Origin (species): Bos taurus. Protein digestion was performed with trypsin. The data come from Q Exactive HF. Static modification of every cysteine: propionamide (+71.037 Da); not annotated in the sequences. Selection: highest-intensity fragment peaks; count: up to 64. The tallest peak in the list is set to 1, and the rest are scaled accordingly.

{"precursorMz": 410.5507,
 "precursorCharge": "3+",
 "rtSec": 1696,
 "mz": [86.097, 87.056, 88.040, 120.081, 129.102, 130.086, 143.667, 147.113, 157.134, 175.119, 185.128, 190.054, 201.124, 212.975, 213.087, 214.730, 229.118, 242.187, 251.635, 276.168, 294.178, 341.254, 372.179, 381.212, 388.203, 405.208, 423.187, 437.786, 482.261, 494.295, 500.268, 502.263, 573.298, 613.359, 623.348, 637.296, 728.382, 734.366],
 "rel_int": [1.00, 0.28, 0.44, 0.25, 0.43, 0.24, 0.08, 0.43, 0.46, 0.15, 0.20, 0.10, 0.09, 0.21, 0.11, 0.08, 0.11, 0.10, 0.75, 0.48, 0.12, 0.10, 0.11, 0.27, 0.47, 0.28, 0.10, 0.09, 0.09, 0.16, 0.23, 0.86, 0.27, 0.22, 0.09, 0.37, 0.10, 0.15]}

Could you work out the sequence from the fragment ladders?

Neutral mass 1228.630 Da (precursor m/z 410.5507, 3+).

y ions: C-terminus first, starting mass water plus a proton (19.018):
y1 175.119: +156.101 = R
y2 276.168: +101.049 = T
y3 405.208: +129.040 = E
y4 502.263: +97.055 = P
Final y -> MH+: 727.37 = a stretch that the mass alone does not identify

Take a proton (1.007) as the start and read the b series from the N-terminus:
b2 242.187: +241.180 = possibly K + L/I (order not shown)
b4 500.268: +258.081 = possibly E + E
b5 613.359: +113.091 = L/I
b6 728.382: +115.023 = D

So far the sequence reads <241.180><258.081>LDPETR, with masses in place of the unread parts. Mass does not tell L from I, so L stands for either.

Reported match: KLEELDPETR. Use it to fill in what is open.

241.180 = KL (calculated 241.179)
258.081 = EE (calculated 258.085)
Peptide mass: 1228.630 Da (calculated).

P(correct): 0.99
Explained peaks:
Imm-L/I 86.097
Imm-D 88.040
y1 175.119
internal-LD-28 201.124
internal-DP 213.087
internal-LD 229.118
b2 242.187
y4^2 251.635
y2 276.168
internal-LEE 372.179
y3 405.208
b4-18 482.261
b4 500.268
y4 502.263
b5 613.359
b6 728.382